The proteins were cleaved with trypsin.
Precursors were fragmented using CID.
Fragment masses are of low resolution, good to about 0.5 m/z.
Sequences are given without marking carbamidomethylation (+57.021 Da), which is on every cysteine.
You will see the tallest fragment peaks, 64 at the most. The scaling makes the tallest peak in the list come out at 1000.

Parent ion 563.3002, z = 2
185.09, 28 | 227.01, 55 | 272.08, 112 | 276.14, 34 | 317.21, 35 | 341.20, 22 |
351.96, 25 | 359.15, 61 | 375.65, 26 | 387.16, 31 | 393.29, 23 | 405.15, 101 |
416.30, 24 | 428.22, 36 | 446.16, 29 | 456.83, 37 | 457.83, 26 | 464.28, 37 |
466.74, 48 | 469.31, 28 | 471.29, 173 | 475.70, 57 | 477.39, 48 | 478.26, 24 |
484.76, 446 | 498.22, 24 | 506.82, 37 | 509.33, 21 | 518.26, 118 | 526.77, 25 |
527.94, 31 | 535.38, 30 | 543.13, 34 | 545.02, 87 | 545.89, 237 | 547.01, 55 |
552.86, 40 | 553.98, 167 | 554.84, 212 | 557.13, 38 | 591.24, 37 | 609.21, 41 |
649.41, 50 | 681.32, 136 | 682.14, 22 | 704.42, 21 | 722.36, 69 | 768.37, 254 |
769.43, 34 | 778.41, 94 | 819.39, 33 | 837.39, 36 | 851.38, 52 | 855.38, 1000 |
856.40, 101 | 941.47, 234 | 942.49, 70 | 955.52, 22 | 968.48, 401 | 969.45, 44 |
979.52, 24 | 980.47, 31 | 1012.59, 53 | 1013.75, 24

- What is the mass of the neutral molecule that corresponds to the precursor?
  (m/z − 1.00728) × 2 = 1124.586 Da.

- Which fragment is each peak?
  941.47: y8, 471.29: y8++, 518.26: y5-NH3, 778.41: y7, 942.49: y8 iso1, 1012.59: y9, 649.41: y6, 477.39: b4, 464.28: y4, 591.24: b5, 535.38: y5, 185.09: b2, 1013.75: y9 iso1, 979.52: b9, 393.29: y3

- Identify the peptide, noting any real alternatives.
  IAYENAAFVK
Posterior probability: 99%

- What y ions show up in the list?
  y3, y4, y5, y6, y7, y8 and y9.